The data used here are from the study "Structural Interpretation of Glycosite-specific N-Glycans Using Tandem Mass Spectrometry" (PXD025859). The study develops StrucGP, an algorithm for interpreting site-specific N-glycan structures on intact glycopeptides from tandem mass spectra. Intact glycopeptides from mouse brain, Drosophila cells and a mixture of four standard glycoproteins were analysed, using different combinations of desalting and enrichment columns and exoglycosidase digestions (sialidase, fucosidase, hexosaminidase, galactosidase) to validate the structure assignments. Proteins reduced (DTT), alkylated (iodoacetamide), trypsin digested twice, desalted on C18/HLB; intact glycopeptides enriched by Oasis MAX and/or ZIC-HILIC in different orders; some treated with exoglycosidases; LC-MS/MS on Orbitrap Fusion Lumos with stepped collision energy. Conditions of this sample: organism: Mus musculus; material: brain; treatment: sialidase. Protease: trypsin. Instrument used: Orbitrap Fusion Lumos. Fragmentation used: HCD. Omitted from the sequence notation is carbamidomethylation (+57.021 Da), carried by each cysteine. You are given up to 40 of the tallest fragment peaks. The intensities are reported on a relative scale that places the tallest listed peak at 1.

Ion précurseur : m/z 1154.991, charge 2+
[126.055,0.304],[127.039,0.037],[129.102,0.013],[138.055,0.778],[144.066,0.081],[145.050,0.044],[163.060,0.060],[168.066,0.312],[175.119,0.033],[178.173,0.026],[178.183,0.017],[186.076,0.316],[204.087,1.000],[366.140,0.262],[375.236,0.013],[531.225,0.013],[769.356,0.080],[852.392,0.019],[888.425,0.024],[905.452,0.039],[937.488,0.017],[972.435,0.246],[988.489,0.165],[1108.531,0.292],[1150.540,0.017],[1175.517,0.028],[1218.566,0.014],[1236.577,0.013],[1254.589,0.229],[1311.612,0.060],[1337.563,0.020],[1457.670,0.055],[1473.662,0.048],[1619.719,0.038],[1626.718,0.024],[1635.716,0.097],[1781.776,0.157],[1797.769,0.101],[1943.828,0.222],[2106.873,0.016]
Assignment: AMDNVTVR, glycosylated (about 1404 Da of glycan, composition uncertain)
Posterior probability: 0.90
Neutral mass: 2307.967 Da
What each peak is:
[126.055,0.304] "?",[127.039,0.037] "?",[129.102,0.013] "?",[138.055,0.778] "HexNAc fragment",[144.066,0.081] "HexNAc fragment",[145.050,0.044] "?",[163.060,0.060] "?",[168.066,0.312] "HexNAc-2H2O",[175.119,0.033] "y1+",[178.173,0.026] "?",[178.183,0.017] "?",[186.076,0.316] "HexNAc-H2O",[204.087,1.000] "HexNAc",[366.140,0.262] "HexHexNAc",[375.236,0.013] "y3+",[531.225,0.013] "b5+",[769.356,0.080] "?",[852.392,0.019] "?",[888.425,0.024] "?",[905.452,0.039] "Y0+",[937.488,0.017] "?",[972.435,0.246] "?",[988.489,0.165] "?",[1108.531,0.292] "Y1+",[1150.540,0.017] "?",[1175.517,0.028] "?",[1218.566,0.014] "?",[1236.577,0.013] "?",[1254.589,0.229] "Y1+Fuc+",[1311.612,0.060] "Y2+",[1337.563,0.020] "?",[1457.670,0.055] "Y2+Fuc+",[1473.662,0.048] "Y3+",[1619.719,0.038] "?",[1626.718,0.024] "?",[1635.716,0.097] "Y4+",[1781.776,0.157] "?",[1797.769,0.101] "Y5+",[1943.828,0.222] "?",[2106.873,0.016] "?"